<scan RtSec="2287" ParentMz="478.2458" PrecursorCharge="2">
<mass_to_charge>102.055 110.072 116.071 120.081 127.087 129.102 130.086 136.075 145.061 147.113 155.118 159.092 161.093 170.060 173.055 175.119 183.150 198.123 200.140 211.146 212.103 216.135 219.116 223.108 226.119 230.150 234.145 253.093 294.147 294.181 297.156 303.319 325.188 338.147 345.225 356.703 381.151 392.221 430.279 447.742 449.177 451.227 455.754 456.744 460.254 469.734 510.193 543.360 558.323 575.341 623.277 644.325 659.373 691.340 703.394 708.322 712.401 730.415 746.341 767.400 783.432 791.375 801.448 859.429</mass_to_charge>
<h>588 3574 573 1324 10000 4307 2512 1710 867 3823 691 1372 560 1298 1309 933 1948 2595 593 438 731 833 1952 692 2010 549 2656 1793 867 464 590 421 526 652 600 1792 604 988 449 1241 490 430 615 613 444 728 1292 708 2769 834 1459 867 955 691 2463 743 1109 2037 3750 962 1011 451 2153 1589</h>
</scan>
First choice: (+43.01)-EAHEIVSK
Match confidence: high
PTMs: carbamylation on the N-terminus
Theoretical neutral mass: 954.4771 Da
Precursor error: -0.0 ppm
Intensity explained: 35%
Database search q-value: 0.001
Order not shown by the fragments: none
Marked peaks: 102.055 immonium E, 110.072 immonium H, 129.102 y1-H2O, 130.086 y1-NH3, 145.061 a1, 147.113 y1, 173.055 b1, 216.135 y2-H2O, 234.145 y2, 338.147 internal AHE, 356.703 y6++, 381.151 b3, 392.221 y7++, 451.227 internal AHEI, 469.734 p-NH3++, 510.193 b4, 575.341 y5, 623.277 b5, 712.401 y6, 783.432 y7, 791.375 b7-H2O

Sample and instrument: Cleavage enzyme: trypsin. Fragment ions were generated by HCD.